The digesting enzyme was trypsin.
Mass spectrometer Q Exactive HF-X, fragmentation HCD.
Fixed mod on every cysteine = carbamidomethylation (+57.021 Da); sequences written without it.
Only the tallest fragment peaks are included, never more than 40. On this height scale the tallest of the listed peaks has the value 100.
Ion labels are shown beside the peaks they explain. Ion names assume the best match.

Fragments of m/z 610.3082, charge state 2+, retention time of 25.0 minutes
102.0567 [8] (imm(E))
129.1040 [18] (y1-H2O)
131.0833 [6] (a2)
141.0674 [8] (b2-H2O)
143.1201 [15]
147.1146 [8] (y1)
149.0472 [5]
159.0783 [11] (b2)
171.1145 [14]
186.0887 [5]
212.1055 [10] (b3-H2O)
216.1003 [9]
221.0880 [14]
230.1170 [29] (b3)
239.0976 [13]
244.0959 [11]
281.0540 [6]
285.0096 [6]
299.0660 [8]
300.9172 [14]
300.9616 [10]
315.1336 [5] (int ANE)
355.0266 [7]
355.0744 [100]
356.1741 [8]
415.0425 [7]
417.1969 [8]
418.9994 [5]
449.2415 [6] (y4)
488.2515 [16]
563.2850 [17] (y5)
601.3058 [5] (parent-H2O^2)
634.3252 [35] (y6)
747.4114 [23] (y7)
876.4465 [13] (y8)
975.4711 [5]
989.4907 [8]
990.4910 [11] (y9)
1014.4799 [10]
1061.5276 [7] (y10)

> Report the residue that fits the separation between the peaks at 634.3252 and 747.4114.
The separation is 113.0862, consistent with leucine or isoleucine (L/I) at residue mass 113.0841.

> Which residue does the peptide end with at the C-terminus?
K, that is, lysine.

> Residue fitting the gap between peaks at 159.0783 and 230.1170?
A residue mass of 71.0371, that of alanine (A), matches the observed gap of 71.0387.

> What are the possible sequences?
ASANELANSSQK, 0.99